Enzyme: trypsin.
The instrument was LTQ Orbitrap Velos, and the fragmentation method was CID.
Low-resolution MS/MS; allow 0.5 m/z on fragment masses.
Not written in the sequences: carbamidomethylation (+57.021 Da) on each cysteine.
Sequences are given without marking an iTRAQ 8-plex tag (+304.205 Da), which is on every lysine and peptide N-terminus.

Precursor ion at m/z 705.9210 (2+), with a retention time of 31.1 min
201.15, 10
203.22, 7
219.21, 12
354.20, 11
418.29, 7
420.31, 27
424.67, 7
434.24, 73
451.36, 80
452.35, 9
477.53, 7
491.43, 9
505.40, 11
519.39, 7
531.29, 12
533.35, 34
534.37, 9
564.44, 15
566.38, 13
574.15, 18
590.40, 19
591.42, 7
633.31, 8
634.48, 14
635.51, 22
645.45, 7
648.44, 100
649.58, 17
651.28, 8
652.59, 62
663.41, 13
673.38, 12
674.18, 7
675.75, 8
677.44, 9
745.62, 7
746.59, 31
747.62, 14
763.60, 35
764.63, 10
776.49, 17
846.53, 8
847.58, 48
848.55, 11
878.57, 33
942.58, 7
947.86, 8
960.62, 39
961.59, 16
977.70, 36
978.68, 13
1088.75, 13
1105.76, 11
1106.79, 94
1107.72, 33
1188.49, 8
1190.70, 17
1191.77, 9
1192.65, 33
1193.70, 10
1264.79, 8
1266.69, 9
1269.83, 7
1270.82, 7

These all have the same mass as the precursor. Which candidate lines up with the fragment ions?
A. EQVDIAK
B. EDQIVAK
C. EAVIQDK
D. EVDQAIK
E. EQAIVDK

Answer D: EVDQAIK. For the b and y ions, the match counts are 6 for A, 5 for B, 6 for C, 12 for D and 7 for E.

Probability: 99%
Assigned peaks: 434.24 [b1], 451.36 [y1], 452.35 [y1+i], 505.40 [a2], 533.35 [b2], 534.37 [b2+i], 564.44 [y2], 635.51 [y3], 648.44 [b3], 649.58 [b3+i], 745.62 [y4-18], 763.60 [y4], 764.63 [y4+i], 776.49 [b4], 847.58 [b5], 848.55 [b5+i], 878.57 [y5], 942.58 [b6-18], 960.62 [b6], 961.59 [b6+i], 977.70 [y6], 978.68 [y6+i]